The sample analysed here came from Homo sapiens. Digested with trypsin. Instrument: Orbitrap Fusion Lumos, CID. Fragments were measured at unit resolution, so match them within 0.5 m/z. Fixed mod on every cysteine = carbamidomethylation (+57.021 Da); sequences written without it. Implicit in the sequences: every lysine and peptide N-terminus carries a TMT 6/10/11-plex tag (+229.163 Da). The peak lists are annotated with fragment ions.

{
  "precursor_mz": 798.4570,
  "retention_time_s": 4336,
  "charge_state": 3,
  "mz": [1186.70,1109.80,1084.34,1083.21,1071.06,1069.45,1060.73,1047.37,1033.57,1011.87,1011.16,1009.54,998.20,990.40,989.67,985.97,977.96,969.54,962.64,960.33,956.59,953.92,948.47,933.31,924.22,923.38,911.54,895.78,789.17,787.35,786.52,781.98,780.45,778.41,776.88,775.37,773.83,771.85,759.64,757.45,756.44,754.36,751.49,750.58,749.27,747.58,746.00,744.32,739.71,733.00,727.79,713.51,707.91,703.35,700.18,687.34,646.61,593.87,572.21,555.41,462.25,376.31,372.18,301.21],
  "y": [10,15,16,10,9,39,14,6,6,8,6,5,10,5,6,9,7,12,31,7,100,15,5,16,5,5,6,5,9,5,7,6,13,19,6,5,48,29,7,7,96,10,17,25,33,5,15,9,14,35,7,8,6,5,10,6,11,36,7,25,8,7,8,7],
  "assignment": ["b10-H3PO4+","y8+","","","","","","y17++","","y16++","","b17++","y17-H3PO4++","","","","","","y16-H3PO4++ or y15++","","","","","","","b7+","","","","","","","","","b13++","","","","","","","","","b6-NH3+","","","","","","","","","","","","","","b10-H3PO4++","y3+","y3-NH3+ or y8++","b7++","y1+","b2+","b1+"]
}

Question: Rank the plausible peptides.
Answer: AAPAQVRPPS[+79.9663]PGNIRPVK, 0.99

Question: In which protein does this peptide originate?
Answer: Ensconsin (MAP7, Q14244), residues 356 to 373.

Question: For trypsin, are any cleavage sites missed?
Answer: Count: 0.